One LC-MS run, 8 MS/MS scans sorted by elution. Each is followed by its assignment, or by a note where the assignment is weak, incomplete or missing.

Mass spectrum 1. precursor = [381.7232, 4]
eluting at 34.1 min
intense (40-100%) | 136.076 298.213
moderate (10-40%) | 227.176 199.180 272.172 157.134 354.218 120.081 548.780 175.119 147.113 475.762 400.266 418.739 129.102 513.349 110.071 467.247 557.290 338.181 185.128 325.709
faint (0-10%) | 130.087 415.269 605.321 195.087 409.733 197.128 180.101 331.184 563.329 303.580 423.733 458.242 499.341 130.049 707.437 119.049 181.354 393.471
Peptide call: LLALYNQ(+0.98)GHIKPR, probability 85% or LLALYN(+0.98)QGHIKPR, probability 15%
Theoretical neutral mass: 1522.8620 Da
Precursor error: +1.1 ppm
From protein: Synaptic vesicle membrane protein VAT-1 homolog (VAT1, F1MUP9)
Ion assignments, taking the likeliest candidate: 110.071 = imm. H; 136.076 = imm. Y; 157.134 = int LA-CO; 175.119 = y1; 185.128 = int LA; 195.087 = int GH; 199.180 = a2; 227.176 = b2; 272.172 = y2; 298.213 = b3; 325.709 = y5++; 354.218 = y6++; 400.266 = y3; 418.739 = y7++; 467.247 = y8-NH3++; 475.762 = y8++; 513.349 = y4; 548.780 = y9-NH3++; 557.290 = y9++; 605.321 = y10-NH3++; 707.437 = y6

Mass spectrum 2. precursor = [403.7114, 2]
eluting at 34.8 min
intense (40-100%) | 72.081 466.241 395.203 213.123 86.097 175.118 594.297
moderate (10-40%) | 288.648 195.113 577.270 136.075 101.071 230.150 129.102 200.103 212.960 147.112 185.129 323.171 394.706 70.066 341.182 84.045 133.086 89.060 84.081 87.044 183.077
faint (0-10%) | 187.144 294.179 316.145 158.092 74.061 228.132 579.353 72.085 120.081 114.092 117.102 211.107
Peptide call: (+27.99)-LAQAGYR, probability 85% or none of these, probability 15%
Theoretical neutral mass: 805.4083 Da
Precursor error: -0.0 ppm
From protein: Putative protein-lysine deacylase ABHD14B (ABHD14B, A7YY28)
Ion assignments: 84.045 = imm. Q-NH3; 86.097 = imm. L/I; 101.071 = imm. Q; 114.092 = a1; 136.075 = imm. Y; 158.092 = y1-NH3; 175.118 = y1; 185.129 = a2; 195.113 = b2-H2O; 200.103 = int AQ; 213.123 = b2; 323.171 = b3-H2O; 341.182 = b3; 394.706 = parent-H2O++; 395.203 = y3; 466.241 = y4; 577.270 = y5-NH3; 594.297 = y5

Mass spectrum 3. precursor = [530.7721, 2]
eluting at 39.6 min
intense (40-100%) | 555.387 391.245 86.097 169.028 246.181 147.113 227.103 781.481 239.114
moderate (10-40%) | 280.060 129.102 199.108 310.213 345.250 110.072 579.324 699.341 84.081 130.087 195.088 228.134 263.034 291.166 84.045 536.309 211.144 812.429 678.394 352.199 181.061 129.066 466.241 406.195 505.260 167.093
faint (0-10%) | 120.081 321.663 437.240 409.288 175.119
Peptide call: C(+47.98)QPEPLVVK, probability 85% or none of these, probability 15%
Theoretical neutral mass: 1059.5270 Da
Precursor error: +2.4 ppm
From protein: Methanethiol oxidase (SELENBP1, Q2KJ32)
Ion assignments: 84.045 = imm. E-H2O; 84.081 = imm. K-NH3; 86.097 = imm. L/I; 129.102 = y1-H2O; 130.087 = y1-NH3; 147.113 = y1; 199.108 = int PE-CO; 211.144 = int PL; 227.103 = int PE; 246.181 = y2; 263.034 = b2-NH3; 280.060 = b2; 310.213 = int PLV; 345.250 = y3; 391.245 = y7++; 437.240 = int PEPL; 536.309 = int PEPLV; 555.387 = y5; 781.481 = y7

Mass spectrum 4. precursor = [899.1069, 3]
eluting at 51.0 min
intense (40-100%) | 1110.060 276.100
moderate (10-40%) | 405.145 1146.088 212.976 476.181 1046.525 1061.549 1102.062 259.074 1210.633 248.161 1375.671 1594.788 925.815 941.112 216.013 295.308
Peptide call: M(+15.99)QEAPGSATVIFAGDTNLRDQEVTK picked at isotope +1, probability 90%
Theoretical neutral mass: 2693.2967 Da
From protein: Tyrosyl-DNA phosphodiesterase 2 (TDP2, A7YWI9)
Ion assignments: 248.161 = y2; 259.074 = b2-NH3; 276.100 = b2; 405.145 = b3; 476.181 = b4; 1061.549 = y20++; 1110.060 = y21++; 1375.671 = y12

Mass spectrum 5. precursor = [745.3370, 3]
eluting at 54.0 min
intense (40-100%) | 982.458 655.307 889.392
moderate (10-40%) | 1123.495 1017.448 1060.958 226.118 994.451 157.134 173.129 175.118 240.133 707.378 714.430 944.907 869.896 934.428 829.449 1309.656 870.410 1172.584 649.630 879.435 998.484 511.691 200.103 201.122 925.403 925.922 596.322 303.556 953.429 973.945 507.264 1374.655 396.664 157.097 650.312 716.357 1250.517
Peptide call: LSGAQADW(+31.99)HIEDGDSIQFGR, probability 85% or none of these, probability 15%
Theoretical neutral mass: 2233.0036 Da
Precursor error: -6.4 ppm
From protein: Persulfide dioxygenase ETHE1, mitochondrial (ETHE1, Q3T094)
Ion assignments: 173.129 = a2; 175.118 = y1; 201.122 = b2; 240.133 = b3-H2O; 507.264 = y4; 707.378 = y6; 879.435 = y8; 889.392 = y15++; 944.907 = y16-NH3++; 953.429 = y16++; 994.451 = y9; 1017.448 = y18++; 1060.958 = y19++; 1123.495 = y10

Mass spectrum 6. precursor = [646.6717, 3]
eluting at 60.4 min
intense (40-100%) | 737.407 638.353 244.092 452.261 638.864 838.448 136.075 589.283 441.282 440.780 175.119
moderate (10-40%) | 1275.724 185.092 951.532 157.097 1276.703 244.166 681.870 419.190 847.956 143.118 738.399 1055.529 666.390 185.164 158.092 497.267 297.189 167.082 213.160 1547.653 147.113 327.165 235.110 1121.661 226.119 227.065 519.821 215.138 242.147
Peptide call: DQPSFSPGGILTPHALGSR picked at isotope +1, probability 90%
Theoretical neutral mass: 1935.9803 Da
From protein: 5'-3' exoribonuclease (XRN2, F1MKX7)
Ion assignments: 158.092 = y1-NH3; 175.119 = y1; 227.065 = b2-NH3; 242.147 = int ALG; 244.092 = b2; 419.190 = int PSFS; 638.353 = y13++; 681.870 = y14++; 737.407 = y7; 838.448 = y8; 951.532 = y9; 1121.661 = y11; 1275.724 = y13

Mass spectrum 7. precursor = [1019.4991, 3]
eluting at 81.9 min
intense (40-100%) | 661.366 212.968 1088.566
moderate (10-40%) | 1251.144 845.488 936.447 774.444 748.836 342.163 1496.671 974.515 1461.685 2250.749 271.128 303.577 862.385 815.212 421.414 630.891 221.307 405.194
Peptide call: VFLESM(+15.99)NVGSSEQAVEMLNEALPFIER picked at isotope +1, probability 50% or VFLESMNVGSSEQAVEM(+15.99)LNEALPFIER picked at isotope +1, probability 5% or none of these, probability 45%
Ion assignments, taking the likeliest candidate: 661.366 = y5; 774.444 = y6; 845.488 = y7; 936.447 = b8; 974.515 = y8; 1088.566 = y9

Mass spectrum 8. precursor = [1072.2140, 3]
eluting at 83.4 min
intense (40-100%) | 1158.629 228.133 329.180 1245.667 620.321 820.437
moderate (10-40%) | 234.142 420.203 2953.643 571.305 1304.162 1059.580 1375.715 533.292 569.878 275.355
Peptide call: NLTPVLDNLVQM(+15.99)IQDEESPLQSLSLADSK picked at isotope +1, probability 85% or none of these, probability 15%
Theoretical neutral mass: 3212.6122 Da
From protein: Capping protein regulator and myosin 1 linker 1 (CARMIL1, A0AAA9SUW9)
Ion assignments: 228.133 = b2; 234.142 = y2; 329.180 = b3; 420.203 = y4; 533.292 = y5; 571.305 = y11-NH3++; 620.321 = y6; 820.437 = y8; 1158.629 = y11; 1245.667 = y12

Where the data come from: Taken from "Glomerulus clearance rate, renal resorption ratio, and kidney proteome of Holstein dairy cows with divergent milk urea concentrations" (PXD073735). The sample was taken from Bos taurus. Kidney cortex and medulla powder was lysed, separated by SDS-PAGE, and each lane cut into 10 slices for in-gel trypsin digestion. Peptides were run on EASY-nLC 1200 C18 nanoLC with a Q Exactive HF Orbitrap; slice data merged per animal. Sample details: strain: German Holstein; material: kidney cortex and medulla; medium: total mixed ration, 15% crude protein. Cleavage enzyme: trypsin. The instrument in this experiment was Q Exactive HF.